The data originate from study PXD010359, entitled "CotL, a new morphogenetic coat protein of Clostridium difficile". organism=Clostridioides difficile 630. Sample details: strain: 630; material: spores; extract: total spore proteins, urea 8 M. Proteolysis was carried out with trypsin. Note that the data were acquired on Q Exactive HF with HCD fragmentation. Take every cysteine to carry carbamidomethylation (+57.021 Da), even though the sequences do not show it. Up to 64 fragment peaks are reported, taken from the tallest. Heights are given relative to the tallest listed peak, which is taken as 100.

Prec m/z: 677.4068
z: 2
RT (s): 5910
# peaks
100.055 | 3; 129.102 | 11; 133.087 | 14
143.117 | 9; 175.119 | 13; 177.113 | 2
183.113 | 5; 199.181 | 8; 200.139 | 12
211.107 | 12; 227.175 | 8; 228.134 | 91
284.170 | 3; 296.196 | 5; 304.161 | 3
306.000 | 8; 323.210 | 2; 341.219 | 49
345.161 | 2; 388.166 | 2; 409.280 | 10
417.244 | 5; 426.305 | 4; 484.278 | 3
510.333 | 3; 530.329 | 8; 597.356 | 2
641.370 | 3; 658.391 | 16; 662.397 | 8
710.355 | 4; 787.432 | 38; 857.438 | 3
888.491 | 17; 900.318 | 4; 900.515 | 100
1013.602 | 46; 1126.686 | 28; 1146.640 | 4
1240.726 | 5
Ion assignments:
m/z 175.119: y1
m/z 199.181: int. LI-CO
m/z 200.139: a2
m/z 211.107: b2-NH3
m/z 227.175: int. LI
m/z 228.134: b2
m/z 304.161: y2
m/z 323.210: b3-H2O
m/z 341.219: b3
m/z 417.244: y3
m/z 484.278: int. IIEQ
m/z 530.329: y4
m/z 641.370: y5-NH3
m/z 658.391: y5
m/z 787.432: y6
m/z 900.515: y7
m/z 1013.602: y8
m/z 1126.686: y9
m/z 1240.726: y10
Putative peptide: INLIIEQLLER - 99%
PTMs: none
Chemical formula: C61H108N16O18
Monoisotopic mass: 1352.8028 Da
Backbone bonds with an ion: 10 of 10
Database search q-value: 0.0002
From protein: Anaerobic ribonucleoside triphosphate reductase (nrdD, Q18CJ6)
Residues: 513-523
Taxon: Clostridioides difficile
Precursor neutral mass: 1352.799 Da